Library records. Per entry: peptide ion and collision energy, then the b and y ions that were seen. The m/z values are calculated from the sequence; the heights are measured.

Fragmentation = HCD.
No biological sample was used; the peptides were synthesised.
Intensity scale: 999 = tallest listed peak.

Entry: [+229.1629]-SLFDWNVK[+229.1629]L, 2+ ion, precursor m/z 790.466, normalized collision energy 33
{317.202, 330} [b1]
{430.286, 340} [b2]
{489.360, 380} [y2]
{577.355, 180} [b3]
{588.428, 160} [y3]
{692.382, 999} [b4]
{702.471, 190} [y4]
{724.919, 529} [b8++]
{878.461, 90} [b5]
{888.550, 599} [y5]
{992.504, 160} [b6]
{1003.577, 160} [y6]
{1091.572, 140} [b7]
{1150.646, 140} [y7]
{1263.730, 70} [y8]

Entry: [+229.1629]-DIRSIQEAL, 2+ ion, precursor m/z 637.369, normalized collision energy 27
{132.102, 80} [y1]
{203.139, 110} [y2]
{332.182, 30} [y3]
{345.197, 619} [b1]
{351.211, 60} [b4++]
{407.753, 90} [b5++]
{458.281, 40} [b2]
{460.240, 30} [y4]
{471.782, 160} [b6++]
{536.303, 909} [b7++]
{571.822, 999} [b8++]
{614.382, 60} [b3]
{701.414, 20} [b4]
{814.498, 20} [b5]
{816.457, 20} [y7]
{929.541, 220} [y8]
{942.557, 10} [b6]
{1071.600, 30} [b7]

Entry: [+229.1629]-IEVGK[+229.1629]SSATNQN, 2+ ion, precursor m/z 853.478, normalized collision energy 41
{133.061, 40} [y1]
{343.254, 619} [b1]
{472.297, 999} [b2]
{536.842, 160} [b6++]
{571.365, 330} [b3]
{580.358, 280} [b7++]
{615.877, 180} [b8++]
{628.387, 190} [b4]
{666.400, 130} [b9++]
{723.422, 290} [b10++]
{787.451, 70} [b11++]
{985.645, 80} [b5]
{1072.677, 80} [b6]
{1135.590, 100} [y9]
{1159.709, 130} [b7]
{1234.659, 60} [y10]
{1363.702, 100} [y11]

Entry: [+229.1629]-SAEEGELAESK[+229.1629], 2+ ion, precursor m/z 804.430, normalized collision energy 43
{317.202, 789} [b1]
{376.276, 490} [y1]
{388.239, 480} [b2]
{463.308, 799} [y2]
{517.282, 739} [b3]
{592.350, 300} [y3]
{646.325, 460} [b4]
{663.387, 380} [y4]
{703.346, 360} [b5]
{776.472, 190} [y5]
{832.389, 999} [b6]
{905.514, 40} [y6]
{945.473, 370} [b7]
{962.536, 140} [y7]
{1016.510, 190} [b8]
{1091.578, 60} [y8]
{1145.552, 80} [b9]
{1220.621, 30} [y9]
{1232.584, 20} [b10]
{1291.658, 30} [y10]